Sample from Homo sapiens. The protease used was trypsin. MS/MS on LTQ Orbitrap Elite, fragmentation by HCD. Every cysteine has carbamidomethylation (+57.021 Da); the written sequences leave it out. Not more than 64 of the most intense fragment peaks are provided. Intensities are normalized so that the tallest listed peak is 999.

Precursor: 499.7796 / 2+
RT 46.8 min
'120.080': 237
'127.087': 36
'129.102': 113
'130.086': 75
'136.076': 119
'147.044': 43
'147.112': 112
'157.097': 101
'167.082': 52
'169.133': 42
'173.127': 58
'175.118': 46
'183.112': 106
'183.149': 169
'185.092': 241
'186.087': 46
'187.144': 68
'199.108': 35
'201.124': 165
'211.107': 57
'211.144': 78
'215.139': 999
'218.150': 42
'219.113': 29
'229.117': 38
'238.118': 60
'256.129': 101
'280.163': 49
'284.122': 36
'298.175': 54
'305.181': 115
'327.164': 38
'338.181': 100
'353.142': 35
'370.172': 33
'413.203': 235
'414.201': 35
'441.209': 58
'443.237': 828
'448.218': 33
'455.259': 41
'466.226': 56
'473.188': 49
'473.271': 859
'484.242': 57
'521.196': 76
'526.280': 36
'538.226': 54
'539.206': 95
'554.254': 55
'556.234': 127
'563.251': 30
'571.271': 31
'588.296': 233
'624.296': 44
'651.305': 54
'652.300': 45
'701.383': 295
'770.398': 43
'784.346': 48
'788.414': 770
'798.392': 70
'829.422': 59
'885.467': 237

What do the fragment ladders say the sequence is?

Given a precursor m/z of 499.7796 and a charge of 2+, the neutral mass equals 997.545 Da.

Reading the y ions from the C-terminus, with water plus a proton (19.018) as the start:
y1 147.112: +128.094 = K
y2 218.150: +71.038 = A
y3 305.181: +87.031 = S
y5 473.271: +168.090 = a gap, perhaps A + P
y6 588.296: +115.025 = D
y7 701.383: +113.087 = L/I
y8 788.414: +87.031 = S
y9 885.467: +97.053 = P
From the last y ion up to MH+: 113.08 = L/I

b series, N-terminal end first, starting from the mass of a proton (1.007):
b2 211.144: +210.137 = a gap, perhaps L/I + P
b3 298.175: +87.031 = S

Partial sequence: LPSLD<168.090>SAK. I and L are not distinguished.

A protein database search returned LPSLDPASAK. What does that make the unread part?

168.090: PA, 168.090 by calculation
Total: 997.544 Da calculated, 997.545 Da from the precursor.

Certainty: very high, 99%
What each peak is: y1-H2O = 129.102, y1-NH3 = 130.086, y1 = 147.112, internal PS-CO = 157.097, internal PS-H2O = 167.082, a2 = 183.149, internal PS = 185.092, y2-NH3 = 201.124, b2 = 211.144, y2 = 218.150, internal LD = 229.117, internal PAS-H2O = 238.118, internal PAS = 256.129, b3-H2O = 280.163, internal DPA = 284.122, b3 = 298.175, y3 = 305.181, internal PASA = 327.164, internal PSLD = 413.203, y9²⁺ = 443.237, y5-H2O = 455.259, y5 = 473.271, y6-NH3 = 571.271, y6 = 588.296, y7 = 701.383, y8-H2O = 770.398, y8 = 788.414, y9 = 885.467